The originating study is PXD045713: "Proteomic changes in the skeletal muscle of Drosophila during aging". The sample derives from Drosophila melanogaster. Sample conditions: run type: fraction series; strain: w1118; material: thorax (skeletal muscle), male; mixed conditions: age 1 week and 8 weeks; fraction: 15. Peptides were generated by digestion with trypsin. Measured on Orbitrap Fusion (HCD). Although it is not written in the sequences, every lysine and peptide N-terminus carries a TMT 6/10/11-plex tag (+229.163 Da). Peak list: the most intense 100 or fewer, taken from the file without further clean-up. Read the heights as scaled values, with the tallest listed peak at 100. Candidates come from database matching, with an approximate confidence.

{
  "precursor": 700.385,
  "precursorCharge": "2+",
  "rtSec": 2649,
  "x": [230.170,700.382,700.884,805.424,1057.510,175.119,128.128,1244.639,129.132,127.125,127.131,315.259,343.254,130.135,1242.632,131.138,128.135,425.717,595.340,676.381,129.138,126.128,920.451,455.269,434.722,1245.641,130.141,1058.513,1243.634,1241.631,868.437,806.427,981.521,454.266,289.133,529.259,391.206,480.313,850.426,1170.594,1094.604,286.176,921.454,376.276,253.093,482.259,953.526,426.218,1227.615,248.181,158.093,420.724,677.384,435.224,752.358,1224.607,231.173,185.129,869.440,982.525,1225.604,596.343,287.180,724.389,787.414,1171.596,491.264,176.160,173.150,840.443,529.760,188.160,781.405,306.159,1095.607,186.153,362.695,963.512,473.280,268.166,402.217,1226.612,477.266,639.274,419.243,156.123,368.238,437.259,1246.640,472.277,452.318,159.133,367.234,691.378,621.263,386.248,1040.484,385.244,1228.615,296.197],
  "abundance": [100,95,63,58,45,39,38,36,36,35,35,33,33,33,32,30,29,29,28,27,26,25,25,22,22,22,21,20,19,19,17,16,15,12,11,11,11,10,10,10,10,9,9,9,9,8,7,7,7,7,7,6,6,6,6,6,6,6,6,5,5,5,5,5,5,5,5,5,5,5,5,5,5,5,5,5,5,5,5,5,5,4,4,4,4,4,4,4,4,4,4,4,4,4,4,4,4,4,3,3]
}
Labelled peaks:
| m/z | ion |
|---|---|
| 175.119 | y1 |
| 306.159 | y2 |
| 419.243 | y3 |
| 676.381 | y6 |
| 805.424 | y7 |
| 920.451 | y8 |
| 1057.510 | y9 |
| 529.259 | y9^2+ |
| 343.254 | b1 |
| 480.313 | b2 |
| 595.340 | b3 |
| 724.389 | b4 |
| 781.405 | b5 |
| 391.206 | b5^2+ |
| 868.437 | b6 |
| 434.722 | b6^2+ |
| 981.521 | b7 |
| 491.264 | b7^2+ |
| 1094.604 | b8 |
| 158.093 | y1-NH3 |
| 289.133 | y2-NH3 |
| 402.217 | y3-NH3 |
| 787.414 | y7-H2O |
| 1040.484 | y9-NH3 |
| 850.426 | b6-H2O |
| 425.717 | b6-H2O^2+ |
| 963.512 | b7-H2O |
| 482.259 | b7-H2O^2+ |
| 315.259 | a1 |
| 452.318 | a2 |
| 840.443 | a6 |
| 953.526 | a7 |
| 691.378 | precursor-H2O^2+ |
| 700.382 | precursor^2+ |
| 253.093 | int(HD) |
| 230.170 | tag ion |
| 126.128 | reporter ion |
| 127.125 | reporter ion |
| 127.131 | reporter ion |
| 128.128 | reporter ion |
| 128.135 | reporter ion |
| 129.132 | reporter ion |
| 129.138 | reporter ion |
| 130.135 | reporter ion |
| 130.141 | reporter ion |
| 131.138 | reporter ion |
| 231.173 | tag ion M+1 |
| 426.218 | b6-H2O^2+ M+1 |
| 435.224 | b6^2+ M+1 |
| 529.760 | y9^2+ M+1 |
| 596.343 | b3 M+1 |
| 677.384 | y6 M+1 |
| 700.884 | precursor^2+ M+1 |
| 806.427 | y7 M+1 |
| 869.440 | b6 M+1 |
| 921.454 | y8 M+1 |
| 982.525 | b7 M+1 |
| 1058.513 | y9 M+1 |
| 1095.607 | b8 M+1 |
Leading candidate: IHDEGSLLMR
Estimated probability: 0.99
Not ruled out: none
Mods: only the fixed ones; Explained intensity: 78%; Bonds covered: 9 of 9; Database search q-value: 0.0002; Protein: Muscle-specific protein 300 kDa (Msp300, M9MRD1); Protein positions: 2626-2635; Protein's organism: Drosophila melanogaster; Order not fixed by the main ion series: none